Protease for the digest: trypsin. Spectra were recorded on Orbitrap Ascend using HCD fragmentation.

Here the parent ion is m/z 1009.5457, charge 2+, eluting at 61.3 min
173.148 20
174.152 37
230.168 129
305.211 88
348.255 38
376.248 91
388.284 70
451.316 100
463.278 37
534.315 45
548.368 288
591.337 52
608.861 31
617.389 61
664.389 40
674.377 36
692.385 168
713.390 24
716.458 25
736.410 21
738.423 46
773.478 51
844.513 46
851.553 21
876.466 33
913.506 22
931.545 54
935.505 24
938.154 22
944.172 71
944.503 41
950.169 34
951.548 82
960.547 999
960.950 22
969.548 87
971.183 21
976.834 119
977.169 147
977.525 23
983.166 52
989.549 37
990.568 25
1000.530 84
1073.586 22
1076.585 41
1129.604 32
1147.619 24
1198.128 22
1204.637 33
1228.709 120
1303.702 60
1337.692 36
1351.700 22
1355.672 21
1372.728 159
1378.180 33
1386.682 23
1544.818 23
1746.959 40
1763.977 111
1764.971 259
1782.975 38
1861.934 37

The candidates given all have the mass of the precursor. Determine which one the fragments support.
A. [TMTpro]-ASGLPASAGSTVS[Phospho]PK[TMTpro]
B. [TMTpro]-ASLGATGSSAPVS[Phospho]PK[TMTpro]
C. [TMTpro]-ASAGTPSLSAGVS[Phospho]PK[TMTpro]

Select C ([TMTpro]-ASAGTPSLSAGVS[Phospho]PK[TMTpro]).

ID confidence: probable, 90%
What each peak is: 305.211 (whole tag); 348.255 (a1); 376.248 (b1); 451.316 (y1); 463.278 (b2); 534.315 (b3); 548.368 (y2); 591.337 (b4); 617.389 (y3-H3PO4); 664.389 (a5); 674.377 (b5-H2O); 692.385 (b5); 716.458 (y4-H3PO4); 773.478 (y5-H3PO4); 844.513 (y6-H3PO4); 876.466 (b7); 931.545 (y7-H3PO4); 960.547 (p-H3PO4++); 989.549 (b8); 1000.530 (p-H2O++); 1076.585 (b9); 1129.604 (b10-H2O); 1147.619 (b10); 1204.637 (b11); 1228.709 (y10-H3PO4); 1303.702 (b12); 1372.728 (b13-H3PO4)